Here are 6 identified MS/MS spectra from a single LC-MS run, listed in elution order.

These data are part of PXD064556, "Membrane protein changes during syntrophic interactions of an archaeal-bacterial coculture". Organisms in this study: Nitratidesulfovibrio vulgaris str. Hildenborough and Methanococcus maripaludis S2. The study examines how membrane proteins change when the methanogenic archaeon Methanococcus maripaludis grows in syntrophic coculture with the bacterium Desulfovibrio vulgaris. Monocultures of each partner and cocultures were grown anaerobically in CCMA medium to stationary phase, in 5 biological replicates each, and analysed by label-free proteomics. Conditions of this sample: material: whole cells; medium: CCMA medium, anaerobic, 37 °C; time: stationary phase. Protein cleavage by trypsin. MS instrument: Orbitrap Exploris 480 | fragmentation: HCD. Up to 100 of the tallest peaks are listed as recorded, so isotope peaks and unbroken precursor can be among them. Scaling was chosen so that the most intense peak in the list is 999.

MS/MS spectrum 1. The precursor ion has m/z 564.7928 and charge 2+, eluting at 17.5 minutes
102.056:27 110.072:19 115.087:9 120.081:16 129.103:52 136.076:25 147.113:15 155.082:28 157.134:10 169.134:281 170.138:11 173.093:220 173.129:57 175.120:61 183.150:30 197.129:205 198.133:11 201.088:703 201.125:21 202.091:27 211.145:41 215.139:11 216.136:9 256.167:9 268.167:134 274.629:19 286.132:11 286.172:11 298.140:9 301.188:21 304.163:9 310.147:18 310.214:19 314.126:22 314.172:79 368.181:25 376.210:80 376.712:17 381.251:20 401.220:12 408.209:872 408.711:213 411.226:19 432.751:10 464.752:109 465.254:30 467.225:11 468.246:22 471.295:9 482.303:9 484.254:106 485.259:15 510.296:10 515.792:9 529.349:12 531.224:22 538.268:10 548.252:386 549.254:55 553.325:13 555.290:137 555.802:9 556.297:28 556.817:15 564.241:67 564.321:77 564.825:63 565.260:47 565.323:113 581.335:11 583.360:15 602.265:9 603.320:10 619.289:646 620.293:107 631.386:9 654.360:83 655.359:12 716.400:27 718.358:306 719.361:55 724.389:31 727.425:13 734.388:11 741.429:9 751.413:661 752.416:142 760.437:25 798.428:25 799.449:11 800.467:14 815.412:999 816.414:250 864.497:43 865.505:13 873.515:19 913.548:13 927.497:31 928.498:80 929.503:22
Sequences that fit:
1. AELPVAPM[+15.9949]ER: firm, 99%
Fragment annotation: imm E 102.056, internal PV-CO 169.134, internal PV-CO 13C 170.138, a2 173.093, y1 175.120, internal LP-CO 183.150, internal PV 197.129, internal PV 13C 198.133, b2 201.088, b2 13C 202.091, internal LP 211.145, internal PVA 268.167, y2 304.163, y5(2+) 310.147, internal LPV 310.214, b3 314.172, y7-CH4SO(2+) 376.210, y7-CH4SO(2+) 13C 376.712, internal LPVA 381.251, y7(2+) 408.209, y7(2+) 13C 408.711, b4 411.226, y8-CH4SO(2+) 432.751, y8(2+) 464.752, y8(2+) 13C 465.254, a5 482.303, y4-CH4SO 484.254, y4-CH4SO 13C 485.259, b5 510.296, y4-NH3 531.224, y4 548.252, y4 13C 549.254, y5-CH4SO 555.290, y5-CH4SO 13C 556.297, b6 581.335, y5-NH3 602.265, y5 619.289, y5 13C 620.293, y6-CH4SO 654.360, y6-CH4SO 13C 655.359, y6 718.358, y6 13C 719.361, y7-CH4SO 751.413, y7-CH4SO 13C 752.416, y7 815.412, y7 13C 816.414, y8-CH4SO 864.497, y8-CH4SO 13C 865.505, y8 928.498, y8 13C 929.503

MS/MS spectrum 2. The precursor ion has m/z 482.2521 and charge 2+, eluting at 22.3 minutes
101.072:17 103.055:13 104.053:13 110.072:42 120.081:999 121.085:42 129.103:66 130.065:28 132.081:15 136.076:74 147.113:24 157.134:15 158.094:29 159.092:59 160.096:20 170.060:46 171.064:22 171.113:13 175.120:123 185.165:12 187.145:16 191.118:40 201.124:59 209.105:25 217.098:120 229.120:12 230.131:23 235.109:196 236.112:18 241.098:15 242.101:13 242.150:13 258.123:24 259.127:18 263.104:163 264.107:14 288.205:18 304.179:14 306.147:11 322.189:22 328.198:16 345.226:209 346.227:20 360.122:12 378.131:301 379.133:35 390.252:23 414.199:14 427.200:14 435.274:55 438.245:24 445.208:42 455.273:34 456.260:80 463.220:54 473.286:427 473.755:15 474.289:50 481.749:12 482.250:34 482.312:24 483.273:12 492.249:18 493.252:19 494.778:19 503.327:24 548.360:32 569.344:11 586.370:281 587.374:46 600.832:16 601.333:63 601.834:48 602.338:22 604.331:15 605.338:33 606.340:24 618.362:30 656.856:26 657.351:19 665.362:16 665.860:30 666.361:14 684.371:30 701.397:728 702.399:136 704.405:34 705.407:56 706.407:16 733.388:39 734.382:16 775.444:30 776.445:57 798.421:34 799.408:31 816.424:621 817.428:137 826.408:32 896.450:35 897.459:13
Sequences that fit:
1. FDDIQGLR: firm, 99%
Fragment annotation: imm Q 101.072, imm F 120.081, imm F 13C 121.085, y1-NH3 158.094, internal GL 171.113, y1 175.120, internal DI-CO 201.124, internal DI 229.120, a2 235.109, a2 13C 236.112, internal IQ 242.150, b2 263.104, b2 13C 264.107, y2 288.205, y3-NH3 328.198, y3 345.226, y3 13C 346.227, b3-H2O 360.122, b3 378.131, b3 13C 379.133, internal DIQG 414.199, y4-H2O 455.273, y4-NH3 456.260, y4 473.286, y4 13C 474.289, prec(2+) 482.250, y5-NH3 569.344, y5 586.370, y5 13C 587.374, y6-NH3 684.371, y6 701.397, y6 13C 702.399, y7-H2O 798.421, y7 816.424, y7 13C 817.428

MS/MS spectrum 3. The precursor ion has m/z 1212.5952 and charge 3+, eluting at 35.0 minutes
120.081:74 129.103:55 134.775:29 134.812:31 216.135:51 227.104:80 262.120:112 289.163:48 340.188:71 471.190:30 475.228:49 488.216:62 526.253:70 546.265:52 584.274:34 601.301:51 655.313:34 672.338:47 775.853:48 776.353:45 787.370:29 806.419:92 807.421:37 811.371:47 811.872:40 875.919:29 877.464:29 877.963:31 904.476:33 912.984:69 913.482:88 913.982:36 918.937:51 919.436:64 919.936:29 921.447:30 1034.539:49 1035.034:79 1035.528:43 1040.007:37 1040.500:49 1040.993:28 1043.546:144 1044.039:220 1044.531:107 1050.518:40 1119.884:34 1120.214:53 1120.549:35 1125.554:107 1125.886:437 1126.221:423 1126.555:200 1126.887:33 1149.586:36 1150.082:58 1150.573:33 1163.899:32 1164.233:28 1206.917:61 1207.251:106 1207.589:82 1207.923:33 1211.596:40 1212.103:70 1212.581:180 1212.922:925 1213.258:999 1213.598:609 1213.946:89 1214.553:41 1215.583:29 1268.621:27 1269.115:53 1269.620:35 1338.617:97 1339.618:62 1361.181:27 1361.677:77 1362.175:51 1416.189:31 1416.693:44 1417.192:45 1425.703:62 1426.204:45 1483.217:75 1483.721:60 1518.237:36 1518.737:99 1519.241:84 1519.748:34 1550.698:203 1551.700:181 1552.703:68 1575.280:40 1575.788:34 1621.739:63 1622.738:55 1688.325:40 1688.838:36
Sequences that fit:
1. FNPELADQGKNPFVLESKAPDGTMQDFLAGENR: firm, 99%
Fragment annotation: imm F 120.081, internal SK 216.135, internal PE 227.104, b2 262.120, y2 289.163, internal PEL 340.188, b4-NH3 471.190, y4 475.228, b4 488.216, internal PELAD 526.253, y5 546.265, b5-NH3 584.274, b5 601.301, b6-NH3 655.313, b6 672.338, y14(2+) 775.853, y14(2+) 13C 776.353, b7 787.370, y7 806.419, y7 13C 807.421, y15(2+) 811.371, y15(2+) 13C 811.872, y17(2+) 918.937, y17(2+) 13C 919.436, y17(2+) 13C2 919.936, y8 921.447, b19-H2O(2+) 1034.539, b19-NH3(2+) 1035.034, b19-NH3(2+) 13C 1035.528, y19(2+) 1040.007, y19(2+) 13C 1040.500, y19(2+) 13C2 1040.993, b19(2+) 1043.546, b19(2+) 13C 1044.039, y31(3+) 1125.554, b21(2+) 1149.586, b21(2+) 13C 1150.082, prec-NH3(3+) 1206.917, prec-NH3(3+) 13C 1207.251, prec-NH3(3+) 13C2 1207.589, prec-NH3(3+) 13C3 1207.923, y23(2+) 1268.621, y23(2+) 13C 1269.115, y23(2+) 13C2 1269.620, y12 1338.617, y12 13C 1339.618, y25(2+) 1361.181, y25(2+) 13C 1361.677, y25(2+) 13C2 1362.175, y26-H2O(2+) 1416.189, y26-H2O(2+) 13C 1416.693, y26-H2O(2+) 13C2 1417.192, y28(2+) 1518.237, y28(2+) 13C 1518.737, y28(2+) 13C2 1519.241, y28(2+) 13C3 1519.748, y14 1550.698, y14 13C 1551.700, y14 13C2 1552.703, y15 1621.739, y15 13C 1622.738

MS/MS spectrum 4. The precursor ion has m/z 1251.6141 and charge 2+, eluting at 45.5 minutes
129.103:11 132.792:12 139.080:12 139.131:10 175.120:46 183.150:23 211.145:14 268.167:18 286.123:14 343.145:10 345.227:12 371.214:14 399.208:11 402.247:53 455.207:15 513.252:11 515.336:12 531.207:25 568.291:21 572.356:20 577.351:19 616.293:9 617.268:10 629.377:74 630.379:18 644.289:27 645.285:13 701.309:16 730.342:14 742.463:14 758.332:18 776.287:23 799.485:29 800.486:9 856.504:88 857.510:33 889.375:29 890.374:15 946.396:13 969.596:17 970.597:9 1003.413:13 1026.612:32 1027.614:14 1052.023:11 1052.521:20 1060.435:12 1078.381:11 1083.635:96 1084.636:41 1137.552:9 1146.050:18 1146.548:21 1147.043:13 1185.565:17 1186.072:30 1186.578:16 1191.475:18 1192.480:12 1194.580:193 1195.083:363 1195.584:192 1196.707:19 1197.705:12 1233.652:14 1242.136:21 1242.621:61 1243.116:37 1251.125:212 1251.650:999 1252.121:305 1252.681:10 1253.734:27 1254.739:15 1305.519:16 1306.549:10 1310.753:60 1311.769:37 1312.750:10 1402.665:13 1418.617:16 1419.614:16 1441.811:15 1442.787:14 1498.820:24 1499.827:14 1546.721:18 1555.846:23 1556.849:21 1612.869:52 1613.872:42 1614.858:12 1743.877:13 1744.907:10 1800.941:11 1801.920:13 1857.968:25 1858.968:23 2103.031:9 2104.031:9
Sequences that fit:
1. IPGMGGMGGMGGGMGGLGGLGGLGGLGGLR selected as M+1: good, 90%
Fragment annotation: y1 175.120, a2 183.150, b2 211.145, b3 268.167, internal PGM 286.123, internal PGMG 343.145, y3 345.227, a4 371.214, b4 399.208, y4 402.247, b6 513.252, y5 515.336, internal PGMGGM 531.207, y6 572.356, a7 616.293, y7 629.377, y7 13C 630.379, b7 644.289, b8 701.309, a9 730.342, y8 742.463, b9 758.332, y9 799.485, y9 13C 800.486, y10 856.504, y10 13C 857.510, b10 889.375, b10 13C 890.374, b11 946.396, y11 969.596, y11 13C 970.597, b12 1003.413, y12 1026.612, y12 13C 1027.614, y26(2+) 1052.023, y26(2+) 13C 1052.521, b13 1060.435, y13 1083.635, y13 13C 1084.636, y28-NH3(2+) 1137.552, y28(2+) 1146.050, y28(2+) 13C 1146.548, y28(2+) 13C2 1147.043, y29-NH3(2+) 1186.072, y29-NH3(2+) 13C 1186.578, b14 1191.475, b14 13C 1192.480, y29(2+) 1194.580, y29(2+) 13C 1195.083, y29(2+) 13C2 1195.584, y14 1196.707, y14 13C 1197.705, prec-H2O(2+) 1242.136, prec-NH3(2+) 1242.621, prec-NH3(2+) 13C 1243.116, prec(2+) 1251.125, y15 1253.734, y15 13C 1254.739, b16 1305.519, y16 1310.753, b17 1418.617, b17 13C 1419.614, y17 1441.811, y18 1498.820, y18 13C 1499.827, y19 1555.846, y19 13C 1556.849, y20 1612.869, y20 13C 1613.872, y21 1743.877, y22 1800.941, y23 1857.968, y23 13C 1858.968, y26 2103.031, y26 13C 2104.031

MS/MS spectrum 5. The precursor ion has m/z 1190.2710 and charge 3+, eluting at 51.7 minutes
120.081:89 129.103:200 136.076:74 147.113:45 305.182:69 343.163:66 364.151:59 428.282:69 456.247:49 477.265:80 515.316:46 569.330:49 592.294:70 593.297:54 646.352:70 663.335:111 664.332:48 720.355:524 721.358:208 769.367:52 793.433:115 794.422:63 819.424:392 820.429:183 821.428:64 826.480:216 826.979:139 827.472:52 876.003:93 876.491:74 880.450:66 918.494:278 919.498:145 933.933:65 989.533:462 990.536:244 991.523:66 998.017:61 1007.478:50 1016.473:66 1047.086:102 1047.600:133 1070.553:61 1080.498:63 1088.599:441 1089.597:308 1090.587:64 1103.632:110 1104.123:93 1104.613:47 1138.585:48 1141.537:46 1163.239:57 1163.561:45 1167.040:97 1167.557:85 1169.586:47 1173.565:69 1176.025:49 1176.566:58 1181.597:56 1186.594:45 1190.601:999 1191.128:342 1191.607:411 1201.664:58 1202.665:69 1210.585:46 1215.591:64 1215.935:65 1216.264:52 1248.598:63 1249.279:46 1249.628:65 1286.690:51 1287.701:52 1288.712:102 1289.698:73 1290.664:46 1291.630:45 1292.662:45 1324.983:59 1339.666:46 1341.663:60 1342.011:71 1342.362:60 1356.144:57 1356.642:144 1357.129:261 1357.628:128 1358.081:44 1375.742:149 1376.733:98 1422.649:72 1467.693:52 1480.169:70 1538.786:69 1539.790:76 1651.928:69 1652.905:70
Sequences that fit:
1. KVTVSMFSSNSGNQSLSEFYSSIVAVVGADTASAK: good, 90%
Fragment annotation: imm F 120.081, y1-H2O 129.103, imm Y 136.076, y1 147.113, y3 305.182, internal VGAD 343.163, internal SEF 364.151, b4 428.282, y5 477.265, b5 515.316, y6 592.294, y6 13C 593.297, b6 646.352, y7 663.335, y8 720.355, y8 13C 721.358, b7 793.433, y9 819.424, y9 13C 820.429, y9 13C2 821.428, b8 880.450, y10 918.494, y10 13C 919.498, b18-NH3(2+) 933.933, y11 989.533, y11 13C 990.536, b19-NH3(2+) 1007.478, y12 1088.599, y12 13C 1089.597, b22-NH3(2+) 1176.025, y13 1201.664, y13 13C 1202.665, y14 1288.712, y15 1375.742, y15 13C 1376.733, b14 1467.693, y16 1538.786, y16 13C 1539.790

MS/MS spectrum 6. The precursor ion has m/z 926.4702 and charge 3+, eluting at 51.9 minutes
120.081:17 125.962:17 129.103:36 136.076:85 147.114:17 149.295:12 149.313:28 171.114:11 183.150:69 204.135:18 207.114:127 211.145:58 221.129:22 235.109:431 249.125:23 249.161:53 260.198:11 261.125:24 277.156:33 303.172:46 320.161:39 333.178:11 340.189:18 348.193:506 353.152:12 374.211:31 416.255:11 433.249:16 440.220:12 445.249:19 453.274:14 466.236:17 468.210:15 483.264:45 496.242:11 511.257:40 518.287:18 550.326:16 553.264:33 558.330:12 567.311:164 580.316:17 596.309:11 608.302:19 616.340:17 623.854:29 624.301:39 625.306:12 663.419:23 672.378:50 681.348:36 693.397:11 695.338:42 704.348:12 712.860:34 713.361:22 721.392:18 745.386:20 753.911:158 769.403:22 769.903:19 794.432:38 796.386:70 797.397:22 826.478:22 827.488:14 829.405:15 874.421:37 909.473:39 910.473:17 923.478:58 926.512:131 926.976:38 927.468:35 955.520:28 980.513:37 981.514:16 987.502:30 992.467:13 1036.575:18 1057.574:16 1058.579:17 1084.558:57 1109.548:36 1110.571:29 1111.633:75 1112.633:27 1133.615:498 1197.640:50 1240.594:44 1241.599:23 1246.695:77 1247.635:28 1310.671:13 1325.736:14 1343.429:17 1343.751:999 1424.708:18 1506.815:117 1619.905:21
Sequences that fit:
1. TFALYGEKTVAENIMEALTAAGYEGK: good, 90%
Fragment annotation: imm F 120.081, y1-H2O 129.103, imm Y 136.076, y1 147.114, y2 204.135, a2 221.129, b2 249.125, b3 320.161, y3 333.178, b4 433.249, y4 496.242, y5 553.264, b5 596.309, y6 624.301, y6 13C 625.306, y7 695.338, b13-NH3(2+) 704.348, b13(2+) 712.860, b13(2+) 13C 713.361, b14(2+) 769.403, b14(2+) 13C 769.903, y8 796.386, y8 13C 797.397, y9 909.473, y9 13C 910.473, y10 980.513, y10 13C 981.514, y11 1109.548, y12 1240.594, y12 13C 1241.599, b12 1310.671, b13 1424.708